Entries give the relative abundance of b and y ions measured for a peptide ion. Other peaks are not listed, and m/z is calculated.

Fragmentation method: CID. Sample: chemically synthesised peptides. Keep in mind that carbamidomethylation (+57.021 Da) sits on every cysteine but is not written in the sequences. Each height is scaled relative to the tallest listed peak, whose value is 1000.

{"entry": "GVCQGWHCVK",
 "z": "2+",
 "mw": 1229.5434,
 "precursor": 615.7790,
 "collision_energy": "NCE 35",
 "msms": {"537.734": [1000, "y8^2+"],"786.372": [430, "y6"],"543.271": [320, "y4"],"406.212": [220, "y3"],"825.346": [220, "b7"],"1084.445": [220, "b9"],"914.430": [140, "y7"],"729.350": [130, "y5"],"1074.461": [120, "y8"],"985.377": [80, "b8"],"317.128": [70, "b3"],"542.726": [50, "b9^2+"],"587.268": [40, "y9^2+"],"688.287": [40, "b6"],"246.181": [30, "y2"],"502.208": [30, "b5"],"445.186": [10, "b4"],"493.192": [10, "b8^2+"]}}

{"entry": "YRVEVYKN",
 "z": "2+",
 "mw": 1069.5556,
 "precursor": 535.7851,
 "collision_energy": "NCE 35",
 "msms": {"810.414": [1000, "b6"],"647.351": [360, "b5"],"938.509": [240, "b7"],"548.283": [120, "b4"],"469.758": [100, "b7^2+"],"261.156": [90, "y2"],"523.287": [70, "y4"],"424.219": [60, "y3"],"320.172": [30, "b2"],"419.240": [20, "b3"],"751.398": [20, "y6"],"274.645": [10, "b4^2+"]}}

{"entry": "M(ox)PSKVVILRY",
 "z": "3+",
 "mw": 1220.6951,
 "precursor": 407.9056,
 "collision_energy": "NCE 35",
 "msms": {"451.266": [1000, "y3"],"564.350": [903, "y4"],"537.837": [516, "y9^2+"],"329.683": [355, "b6^2+"],"282.679": [258, "y4^2+"],"332.127": [194, "b3"],"338.182": [161, "y2"],"489.311": [129, "y8^2+"],"559.291": [129, "b5"],"663.419": [129, "y5"],"658.359": [97, "b6"],"226.137": [65, "y3^2+"],"381.747": [65, "y6^2+"],"460.222": [65, "b4"],"520.818": [65, "b9^2+"],"182.081": [32, "y1"],"245.095": [32, "b2"],"280.149": [32, "b5^2+"],"442.767": [32, "b8^2+"]}}

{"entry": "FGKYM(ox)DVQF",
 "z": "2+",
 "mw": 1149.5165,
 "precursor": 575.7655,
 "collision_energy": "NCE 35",
 "msms": {"493.226": [1000, "b8^2+"],"857.386": [620, "b7"],"985.445": [210, "b8"],"294.145": [180, "y2"],"643.291": [150, "b5"],"758.318": [130, "b6"],"429.197": [110, "b7^2+"],"333.192": [100, "b3"],"502.231": [90, "y8^2+"],"508.240": [60, "y4"],"393.213": [40, "y3"],"818.339": [40, "y6"],"166.086": [30, "y1"],"496.255": [30, "b4"],"946.434": [30, "y7"],"1003.455": [30, "y8"],"379.663": [20, "b6^2+"],"473.721": [20, "y7^2+"],"655.276": [20, "y5"]}}

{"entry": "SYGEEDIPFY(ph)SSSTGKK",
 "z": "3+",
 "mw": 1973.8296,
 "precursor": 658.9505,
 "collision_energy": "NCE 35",
 "msms": {"862.874": [1000, "y15^2+"],"591.266": [70, "y10^2+"],"251.103": [50, "b2"],"647.808": [50, "y11^2+"],"769.842": [40, "y13^2+"],"834.364": [40, "y14^2+"],"694.373": [20, "y7"],"705.321": [20, "y12^2+"],"914.869": [20, "b16^2+"],"1181.524": [20, "y10"],"437.167": [10, "b4"],"944.406": [10, "y16^2+"]}}

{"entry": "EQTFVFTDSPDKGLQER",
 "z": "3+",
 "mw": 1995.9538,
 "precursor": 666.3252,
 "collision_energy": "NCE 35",
 "msms": {"746.376": [1000, "y13^2+"],"696.841": [870, "y12^2+"],"623.307": [400, "y11^2+"],"870.434": [350, "y15^2+"],"819.910": [260, "y14^2+"],"572.783": [110, "y10^2+"],"698.325": [90, "b12^2+"],"471.754": [70, "y8^2+"],"515.270": [50, "y9^2+"],"258.108": [20, "b2"],"432.220": [10, "y3"],"602.326": [10, "y5"]}}